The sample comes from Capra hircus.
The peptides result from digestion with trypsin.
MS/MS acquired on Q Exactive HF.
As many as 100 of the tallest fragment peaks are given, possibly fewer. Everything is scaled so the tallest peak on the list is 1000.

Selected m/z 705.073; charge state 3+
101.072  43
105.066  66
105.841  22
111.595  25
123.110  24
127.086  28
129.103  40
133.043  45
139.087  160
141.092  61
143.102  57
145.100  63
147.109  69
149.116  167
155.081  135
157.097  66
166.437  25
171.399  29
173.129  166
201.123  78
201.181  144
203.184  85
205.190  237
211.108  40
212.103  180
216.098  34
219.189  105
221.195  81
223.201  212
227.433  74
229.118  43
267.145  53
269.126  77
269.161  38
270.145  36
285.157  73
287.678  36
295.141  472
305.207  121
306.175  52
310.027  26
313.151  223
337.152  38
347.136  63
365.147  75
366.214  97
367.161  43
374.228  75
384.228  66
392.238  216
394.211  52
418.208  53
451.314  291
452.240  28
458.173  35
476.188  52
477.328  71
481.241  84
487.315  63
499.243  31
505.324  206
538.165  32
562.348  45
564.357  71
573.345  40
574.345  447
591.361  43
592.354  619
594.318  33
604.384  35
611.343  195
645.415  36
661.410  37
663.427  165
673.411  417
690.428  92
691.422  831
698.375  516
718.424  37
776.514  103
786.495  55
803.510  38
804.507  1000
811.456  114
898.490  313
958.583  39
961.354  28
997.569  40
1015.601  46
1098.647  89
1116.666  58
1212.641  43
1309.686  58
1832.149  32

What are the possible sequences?
(+304.21)-SLSVIPGGTVSISC(+57.02)K(+304.21)
Confidence: secure, 99%

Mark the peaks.
ion	m/z
b5	804.507
b4	691.422
b3	592.354
y3	698.375
b3-H2O	574.345
b4-H2O	673.411
y5	898.490
y1	451.314
b1	392.238
b2	505.324
y2	611.343
internal PGG	212.103
internal LS-CO	173.129
a4	663.427
internal PG	155.081
y4	811.456
a5	776.514
b9-H2O	1098.647
internal LS	201.123
a3	564.357
a2	477.328
b2-H2O	487.315
y10	1309.686
b5-H2O	786.495
y2 2+	306.175
b8	1015.601
C(cam) immonium	133.043
y9	1212.641
b7	958.583
y2-NH3	594.318
internal PGGTVS	499.243
internal PG-CO	127.086

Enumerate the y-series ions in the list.
y1, y2, y3, y4, y5, y9 and y10.